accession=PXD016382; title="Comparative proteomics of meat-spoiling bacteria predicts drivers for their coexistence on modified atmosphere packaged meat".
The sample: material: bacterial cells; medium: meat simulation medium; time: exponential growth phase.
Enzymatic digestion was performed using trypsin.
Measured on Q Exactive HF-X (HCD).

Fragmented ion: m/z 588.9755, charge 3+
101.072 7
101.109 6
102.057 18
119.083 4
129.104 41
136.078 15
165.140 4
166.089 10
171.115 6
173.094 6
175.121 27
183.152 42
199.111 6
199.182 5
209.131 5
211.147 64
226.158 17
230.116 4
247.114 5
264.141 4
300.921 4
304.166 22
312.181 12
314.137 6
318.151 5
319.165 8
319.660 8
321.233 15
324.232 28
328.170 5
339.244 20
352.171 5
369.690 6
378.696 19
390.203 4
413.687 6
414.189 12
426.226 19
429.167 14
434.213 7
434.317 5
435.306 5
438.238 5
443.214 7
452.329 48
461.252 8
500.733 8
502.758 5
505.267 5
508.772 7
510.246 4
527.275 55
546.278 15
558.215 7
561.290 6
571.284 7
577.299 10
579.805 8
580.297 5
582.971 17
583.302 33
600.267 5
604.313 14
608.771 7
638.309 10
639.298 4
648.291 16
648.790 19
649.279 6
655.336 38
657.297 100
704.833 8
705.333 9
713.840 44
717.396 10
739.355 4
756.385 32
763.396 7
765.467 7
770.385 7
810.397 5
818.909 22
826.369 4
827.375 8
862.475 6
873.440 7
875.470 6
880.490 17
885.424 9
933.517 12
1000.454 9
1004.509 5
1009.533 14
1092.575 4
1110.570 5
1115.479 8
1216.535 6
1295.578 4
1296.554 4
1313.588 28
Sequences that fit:
1. KPILPTDDETQTNHR (99%)
Modified residues: none | Formula: C74H121N23O27 | Error: +13.8 ppm | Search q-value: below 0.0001 | Precursor neutral mass: 1763.905 Da | Order not shown by the fragments: none
Assigned peaks: y1 (175.121), y2 (312.181), y3 (426.226), y4 (527.275), y4++ (264.141), y5 (655.336), y5++ (328.170), y6 (756.385), y6++ (378.696), y7 (885.424), y7++ (443.214), y8 (1000.454), y8++ (500.733), y9 (1115.479), y10 (1216.535), y10++ (608.771), y11 (1313.588), y11++ (657.297), y12++ (713.840), y13++ (770.385), y14++ (818.909), y14+++ (546.278), b2 (226.158), b3 (339.244), b4 (452.329), b7 (765.467), b8 (880.490), b9 (1009.533), b9++ (505.267), y4-NH3 (510.246), y5-NH3 (638.309), y5-H2O++ (319.165), y5-NH3++ (319.660), y6-NH3 (739.355), y6-H2O++ (369.690), y7-H2O++ (434.213), y11-H2O (1295.578), y11-NH3 (1296.554), y11-H2O++ (648.291), y11-NH3++ (648.790), y12-H2O++ (704.833), y12-NH3++ (705.333), y14-NH3++ (810.397), b2-NH3 (209.131), b3-H2O (321.233), b4-H2O (434.317), b4-NH3 (435.306), b8-H2O (862.475), b10-H2O (1092.575), a1 (101.109), p-H2O+++ (582.971), p-NH3+++ (583.302), internal PT-CO (171.115), internal PI-CO (183.152), internal PT (199.111), internal PI (211.147), internal TQ (230.116), internal PTD (314.137), internal PIL (324.232), internal PTDD (429.167), internal PTDDE (558.215), imm. Q (101.072), imm. E (102.057)